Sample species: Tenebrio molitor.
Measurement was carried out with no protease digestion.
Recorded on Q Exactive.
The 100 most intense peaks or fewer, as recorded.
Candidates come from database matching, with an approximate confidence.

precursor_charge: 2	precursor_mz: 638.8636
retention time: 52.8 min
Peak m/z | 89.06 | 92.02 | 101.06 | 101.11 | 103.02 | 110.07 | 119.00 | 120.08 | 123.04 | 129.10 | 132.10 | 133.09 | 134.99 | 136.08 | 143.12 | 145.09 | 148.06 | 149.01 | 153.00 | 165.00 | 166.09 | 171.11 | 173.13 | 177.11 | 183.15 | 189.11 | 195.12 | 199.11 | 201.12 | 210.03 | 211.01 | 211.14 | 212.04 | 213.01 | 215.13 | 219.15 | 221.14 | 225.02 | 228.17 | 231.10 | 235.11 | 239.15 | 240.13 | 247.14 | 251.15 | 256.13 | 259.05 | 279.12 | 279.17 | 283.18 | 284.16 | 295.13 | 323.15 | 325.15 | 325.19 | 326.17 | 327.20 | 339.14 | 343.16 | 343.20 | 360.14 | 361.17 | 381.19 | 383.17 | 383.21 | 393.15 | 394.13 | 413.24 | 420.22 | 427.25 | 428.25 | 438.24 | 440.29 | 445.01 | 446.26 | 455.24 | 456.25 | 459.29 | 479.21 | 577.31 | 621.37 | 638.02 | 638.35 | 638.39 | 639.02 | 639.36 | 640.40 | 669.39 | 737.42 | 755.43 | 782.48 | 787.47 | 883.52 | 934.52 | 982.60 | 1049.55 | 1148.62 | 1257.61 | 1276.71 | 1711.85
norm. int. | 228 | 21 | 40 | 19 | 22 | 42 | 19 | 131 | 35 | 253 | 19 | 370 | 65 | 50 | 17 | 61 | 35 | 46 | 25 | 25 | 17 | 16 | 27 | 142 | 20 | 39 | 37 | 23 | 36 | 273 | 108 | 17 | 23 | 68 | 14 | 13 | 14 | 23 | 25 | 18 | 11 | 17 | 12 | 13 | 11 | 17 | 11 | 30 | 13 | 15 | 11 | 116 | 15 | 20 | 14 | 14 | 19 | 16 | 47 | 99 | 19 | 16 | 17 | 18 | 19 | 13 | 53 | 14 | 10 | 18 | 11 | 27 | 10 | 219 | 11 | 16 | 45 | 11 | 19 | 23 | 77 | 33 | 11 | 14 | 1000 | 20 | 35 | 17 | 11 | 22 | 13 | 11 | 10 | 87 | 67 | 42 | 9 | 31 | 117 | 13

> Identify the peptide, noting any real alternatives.
KVDPTKITVFE 99%

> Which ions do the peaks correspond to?
148.06 y1, 295.13 y2, 934.52 y8, 1049.55 y9, 1148.62 y10, 228.17 b2, 343.20 b3, 669.39 b6, 782.48 b7, 883.52 b8, 982.60 b9, 211.14 b2-17, 325.19 b3-18, 326.17 b3-17, 101.11 a1, 1276.71 precursor, 120.08 imm F